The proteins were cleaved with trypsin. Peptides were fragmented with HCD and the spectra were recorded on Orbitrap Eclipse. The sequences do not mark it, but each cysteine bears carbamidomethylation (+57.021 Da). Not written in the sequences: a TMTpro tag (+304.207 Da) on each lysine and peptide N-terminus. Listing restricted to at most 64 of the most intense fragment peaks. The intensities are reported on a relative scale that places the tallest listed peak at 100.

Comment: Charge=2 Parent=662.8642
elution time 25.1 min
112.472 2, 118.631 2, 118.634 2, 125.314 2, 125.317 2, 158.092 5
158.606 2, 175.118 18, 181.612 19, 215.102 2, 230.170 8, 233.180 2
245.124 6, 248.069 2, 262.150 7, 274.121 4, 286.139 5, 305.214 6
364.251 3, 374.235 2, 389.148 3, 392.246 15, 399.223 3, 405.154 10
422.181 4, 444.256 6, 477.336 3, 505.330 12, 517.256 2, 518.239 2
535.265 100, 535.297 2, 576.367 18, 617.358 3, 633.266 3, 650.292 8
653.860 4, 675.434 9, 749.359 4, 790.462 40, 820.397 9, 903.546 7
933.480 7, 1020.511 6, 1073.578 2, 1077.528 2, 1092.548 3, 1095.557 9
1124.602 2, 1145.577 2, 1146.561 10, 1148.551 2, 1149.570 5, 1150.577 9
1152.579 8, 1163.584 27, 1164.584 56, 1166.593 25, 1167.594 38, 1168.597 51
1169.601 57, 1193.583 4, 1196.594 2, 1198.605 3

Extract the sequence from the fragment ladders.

The precursor m/z of 662.8642 at charge 2+ translates to a neutral mass of 1323.714 Da.

From a start of water plus a proton (19.018), the y ions read from the C-terminal end:
y1 175.118: +156.100 = R
y2 262.150: +87.032 = S
y3 422.181: +160.031 = C(+57.02)
y4 535.265: +113.084 = L/I
y5 650.292: +115.027 = D
y6 749.359: +99.067 = V
y7 820.397: +71.038 = A
y8 933.480: +113.083 = L/I
Mass difference, last y ion to MH+: 391.24 = S with the terminal +304.21

b series, N-terminal end first, starting from the mass of a proton (1.007):
b1 392.246: +391.239 = S with the terminal +304.21
b2 505.330: +113.084 = L/I
b3 576.367: +71.037 = A
b4 675.434: +99.067 = V
b5 790.462: +115.028 = D
b6 903.546: +113.084 = L/I
Interval from the last b ion to the full peptide (MH+ less H2O): 403.16 = a gap of unknown composition

The sequence assigned to this spectrum is SIAVDLCSR, and its computed mass is 1323.714 Da. The ladders do not distinguish L from I.

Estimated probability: 99%
Fragment assignments: y1-NH3 = 158.09 | y1 = 175.12 | internal VD = 215.10 | y2-NH3 = 245.12 | internal CS = 248.07 | y2 = 262.15 | internal LC = 274.12 | internal AVD = 286.14 | whole tag = 305.21 | a1 = 364.25 | internal DLC = 389.15 | b1 = 392.25 | internal IAVD = 399.22 | y3-NH3 = 405.15 | y3 = 422.18 | a2 = 477.34 | b2 = 505.33 | y4-H2O = 517.26 | y4-NH3 = 518.24 | y4 = 535.27 | b3 = 576.37 | y5-NH3 = 633.27 | y5 = 650.29 | p-H2O++ = 653.86 | b4 = 675.43 | y6 = 749.36 | b5 = 790.46 | y7 = 820.40 | b6 = 903.55 | y8 = 933.48